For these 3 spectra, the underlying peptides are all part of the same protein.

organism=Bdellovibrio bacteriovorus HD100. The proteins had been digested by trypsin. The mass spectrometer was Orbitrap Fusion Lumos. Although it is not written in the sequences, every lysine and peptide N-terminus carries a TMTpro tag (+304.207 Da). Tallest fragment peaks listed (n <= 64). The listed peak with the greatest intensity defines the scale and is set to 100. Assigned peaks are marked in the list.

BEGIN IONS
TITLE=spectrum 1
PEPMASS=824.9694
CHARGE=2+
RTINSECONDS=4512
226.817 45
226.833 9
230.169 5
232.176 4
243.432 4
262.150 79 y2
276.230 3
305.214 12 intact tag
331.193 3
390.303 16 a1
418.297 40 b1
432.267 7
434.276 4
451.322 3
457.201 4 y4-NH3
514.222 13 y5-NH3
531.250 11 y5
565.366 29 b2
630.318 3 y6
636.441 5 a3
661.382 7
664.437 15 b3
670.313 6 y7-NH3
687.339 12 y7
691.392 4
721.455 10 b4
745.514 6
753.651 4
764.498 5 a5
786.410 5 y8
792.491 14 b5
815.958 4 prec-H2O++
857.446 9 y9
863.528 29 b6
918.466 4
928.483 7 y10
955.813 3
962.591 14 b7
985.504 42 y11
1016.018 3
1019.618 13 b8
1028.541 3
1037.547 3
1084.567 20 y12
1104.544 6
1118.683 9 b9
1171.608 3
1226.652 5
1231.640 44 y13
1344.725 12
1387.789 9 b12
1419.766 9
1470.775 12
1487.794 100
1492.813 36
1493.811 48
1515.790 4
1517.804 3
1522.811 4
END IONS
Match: LFVGAAVGVGPDSR (0.99)

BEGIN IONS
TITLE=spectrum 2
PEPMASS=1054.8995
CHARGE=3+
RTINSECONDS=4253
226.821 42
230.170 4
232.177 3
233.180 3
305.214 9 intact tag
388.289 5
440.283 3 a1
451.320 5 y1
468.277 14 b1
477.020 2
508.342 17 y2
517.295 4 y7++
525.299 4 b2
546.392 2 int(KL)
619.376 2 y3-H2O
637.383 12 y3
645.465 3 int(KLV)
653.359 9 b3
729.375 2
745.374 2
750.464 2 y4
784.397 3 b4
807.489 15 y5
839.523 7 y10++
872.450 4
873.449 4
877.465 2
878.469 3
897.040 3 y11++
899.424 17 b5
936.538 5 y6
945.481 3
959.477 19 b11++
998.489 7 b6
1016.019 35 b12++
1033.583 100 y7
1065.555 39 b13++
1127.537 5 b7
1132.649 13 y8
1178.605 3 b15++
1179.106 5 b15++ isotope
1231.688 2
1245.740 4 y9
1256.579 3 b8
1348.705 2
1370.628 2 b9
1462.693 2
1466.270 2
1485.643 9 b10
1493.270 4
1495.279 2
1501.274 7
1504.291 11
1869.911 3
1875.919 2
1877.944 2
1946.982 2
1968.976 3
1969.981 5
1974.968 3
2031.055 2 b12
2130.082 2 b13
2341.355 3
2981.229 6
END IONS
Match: YGQMDVEENDKLVPEGIEGK (0.99)

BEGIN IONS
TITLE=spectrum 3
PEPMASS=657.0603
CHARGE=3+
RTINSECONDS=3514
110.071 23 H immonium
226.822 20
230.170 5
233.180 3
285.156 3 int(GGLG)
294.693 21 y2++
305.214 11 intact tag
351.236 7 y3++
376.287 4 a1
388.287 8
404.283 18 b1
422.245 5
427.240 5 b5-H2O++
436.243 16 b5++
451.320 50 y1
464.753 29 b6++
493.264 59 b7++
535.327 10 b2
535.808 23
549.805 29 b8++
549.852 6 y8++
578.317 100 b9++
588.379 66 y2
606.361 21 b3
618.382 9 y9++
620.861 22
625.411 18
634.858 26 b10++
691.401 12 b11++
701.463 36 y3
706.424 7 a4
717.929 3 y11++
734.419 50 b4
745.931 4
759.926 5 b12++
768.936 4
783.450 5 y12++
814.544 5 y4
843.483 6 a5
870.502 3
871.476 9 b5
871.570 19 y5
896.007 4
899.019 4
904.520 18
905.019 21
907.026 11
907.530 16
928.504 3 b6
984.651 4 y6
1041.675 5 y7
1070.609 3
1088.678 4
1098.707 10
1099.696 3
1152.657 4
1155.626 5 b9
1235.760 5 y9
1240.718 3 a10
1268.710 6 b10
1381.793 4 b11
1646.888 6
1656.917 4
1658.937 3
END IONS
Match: VMAQHGGLGIIHK (0.99)

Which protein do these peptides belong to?
Inosine-5'-monophosphate dehydrogenase (guaB, Q6MLD1).

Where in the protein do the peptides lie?
VMAQHGGLGIIHK (60-72), LFVGAAVGVGPDSR (216-229), YGQMDVEENDKLVPEGIEGK (400-419).

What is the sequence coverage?
That is 47 of 487 residues, so 10%.